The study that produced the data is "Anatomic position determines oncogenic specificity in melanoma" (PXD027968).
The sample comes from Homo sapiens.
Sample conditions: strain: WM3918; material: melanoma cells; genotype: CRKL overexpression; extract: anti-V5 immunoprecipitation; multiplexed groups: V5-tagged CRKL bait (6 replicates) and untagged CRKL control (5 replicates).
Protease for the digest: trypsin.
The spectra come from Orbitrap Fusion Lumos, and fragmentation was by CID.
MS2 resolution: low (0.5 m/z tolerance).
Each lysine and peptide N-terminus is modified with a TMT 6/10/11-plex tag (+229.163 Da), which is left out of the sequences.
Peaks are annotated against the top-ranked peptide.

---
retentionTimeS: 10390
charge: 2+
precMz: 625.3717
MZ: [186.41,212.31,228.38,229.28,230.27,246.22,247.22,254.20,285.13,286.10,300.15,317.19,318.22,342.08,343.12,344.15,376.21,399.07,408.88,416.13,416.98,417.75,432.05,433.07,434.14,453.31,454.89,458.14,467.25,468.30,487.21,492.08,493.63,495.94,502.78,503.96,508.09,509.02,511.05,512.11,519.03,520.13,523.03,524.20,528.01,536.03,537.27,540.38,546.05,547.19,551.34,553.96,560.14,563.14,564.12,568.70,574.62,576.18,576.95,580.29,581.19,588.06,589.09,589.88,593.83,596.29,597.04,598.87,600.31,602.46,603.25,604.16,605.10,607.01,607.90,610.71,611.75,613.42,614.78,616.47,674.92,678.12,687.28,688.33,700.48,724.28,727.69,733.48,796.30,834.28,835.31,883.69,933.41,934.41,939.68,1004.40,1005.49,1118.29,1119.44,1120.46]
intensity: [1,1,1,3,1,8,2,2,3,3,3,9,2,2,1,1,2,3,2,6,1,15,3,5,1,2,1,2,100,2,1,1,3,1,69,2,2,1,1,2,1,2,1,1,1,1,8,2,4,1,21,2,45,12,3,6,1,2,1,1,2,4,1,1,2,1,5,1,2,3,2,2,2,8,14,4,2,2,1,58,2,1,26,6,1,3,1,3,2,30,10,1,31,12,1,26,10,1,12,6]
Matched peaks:
- y2 +NL, 246.22
- y3 +A, 317.19
- y4 +V, 416.13
- y5 +F, 563.14
- b4, 588.06
- b5 +V, 687.28
- b6 +F, 834.28
- b7 +V, 933.41
- b8 +A, 1004.40
- y3-NH3, 300.15
- y4-NH3, 399.07
- y5-NH3, 546.05
- a4, 560.14
- precursor-H2O^2+, 616.47
- y4 isotope, 416.98
- y5-NH3 isotope, 547.19
- y5 isotope, 564.12
- b4 isotope, 589.09
- b5 isotope, 688.33
- b6 isotope, 835.31
- b7 isotope, 934.41
- b8 isotope, 1005.49
Proposed peptide: LGSTVFVANL, probability 99%
Modified residues: only the fixed ones
Elemental formula: C55[13C]4H97N12[15N]O16
Error: +0.6 ppm
Share of listed intensity explained: 45%
Backbone bonds with an ion: 5 of 9
Protein: Heterogeneous nuclear ribonucleoprotein M (HNRNPM, P52272)
Organism: Homo sapiens